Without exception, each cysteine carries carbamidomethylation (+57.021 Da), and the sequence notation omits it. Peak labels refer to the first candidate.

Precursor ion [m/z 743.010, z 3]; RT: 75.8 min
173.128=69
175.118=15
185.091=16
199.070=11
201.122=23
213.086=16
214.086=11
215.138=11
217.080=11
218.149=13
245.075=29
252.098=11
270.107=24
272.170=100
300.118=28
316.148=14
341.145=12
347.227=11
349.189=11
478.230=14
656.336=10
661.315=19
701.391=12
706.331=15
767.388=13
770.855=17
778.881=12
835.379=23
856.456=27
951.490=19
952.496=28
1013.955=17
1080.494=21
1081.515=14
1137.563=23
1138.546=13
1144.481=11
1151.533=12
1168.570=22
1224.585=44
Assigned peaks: 173.128 a2, 201.122 b2, 316.148 b3, 347.227 y3, 478.230 internal EGKY, 706.331 y12^2+, 767.388 y6, 770.855 y13^2+, 835.379 y14^2+, 952.496 y8, 1013.955 y17^2+, 1151.533 y10-NH3, 1168.570 y10
Candidates:
#1 SLDEIEEDQSEGKYEQSLK	0.99
Modifications: none
Calculated mass: 2226.0176 Da
Bond coverage: 9 of 18
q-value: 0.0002

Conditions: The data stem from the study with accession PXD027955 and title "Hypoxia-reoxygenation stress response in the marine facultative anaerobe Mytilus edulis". The analysed material came from Mytilus edulis. Conditions of this sample: material: digestive gland mitochondria; extract: phosphoprotein enrichment; treatment: normoxic control. The peptides result from digestion with trypsin. The peptides were measured on Q Exactive.